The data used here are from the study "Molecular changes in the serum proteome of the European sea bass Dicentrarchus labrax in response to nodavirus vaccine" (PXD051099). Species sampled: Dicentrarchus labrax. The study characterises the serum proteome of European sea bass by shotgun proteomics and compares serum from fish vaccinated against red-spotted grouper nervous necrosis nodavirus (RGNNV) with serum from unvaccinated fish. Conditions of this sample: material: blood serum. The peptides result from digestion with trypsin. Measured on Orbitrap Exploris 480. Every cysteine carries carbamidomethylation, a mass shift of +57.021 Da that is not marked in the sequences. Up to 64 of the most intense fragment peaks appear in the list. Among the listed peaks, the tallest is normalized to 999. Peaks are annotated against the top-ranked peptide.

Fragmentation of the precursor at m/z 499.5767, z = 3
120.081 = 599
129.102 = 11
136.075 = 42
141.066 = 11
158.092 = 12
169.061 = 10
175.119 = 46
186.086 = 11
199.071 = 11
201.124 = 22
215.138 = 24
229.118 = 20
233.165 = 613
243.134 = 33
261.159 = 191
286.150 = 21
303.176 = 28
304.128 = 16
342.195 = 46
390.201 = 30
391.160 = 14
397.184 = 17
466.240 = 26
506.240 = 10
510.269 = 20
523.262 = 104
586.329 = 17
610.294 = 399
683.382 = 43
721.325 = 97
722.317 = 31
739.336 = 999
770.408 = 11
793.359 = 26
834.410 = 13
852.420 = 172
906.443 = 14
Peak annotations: 175.12 [y(1)] | 793.36 [y(6)] | 397.18 [y(6)^2] | 906.44 [y(7)] | 510.27 [y(8)^2] | 186.09 [b(2)] | 169.06 [b(2)-NH3] | 158.09 [a(2)] | 136.08 [Y immonium]
First choice: ANYELLCKDNTR
Est. probability: 90%
Close rivals: n/a
Modifications: only the fixed ones; Elemental formula: C62H101N19O22S; Calculated mass: 1495.7089 Da; Precursor mass error: -0.4 ppm; Explained intensity: 5%; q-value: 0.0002; Observed mass: 1495.708 Da
Probable second peptide in the scan: FLESGYQR [z=2] - 261.16 [b(2)] | 303.18 [y(2)] | 390.20 [b(3)] | 466.24 [y(3)] | 523.26 [y(4)] | 610.29 [y(5)] | 739.34 [y(6)] | 852.42 [y(7)]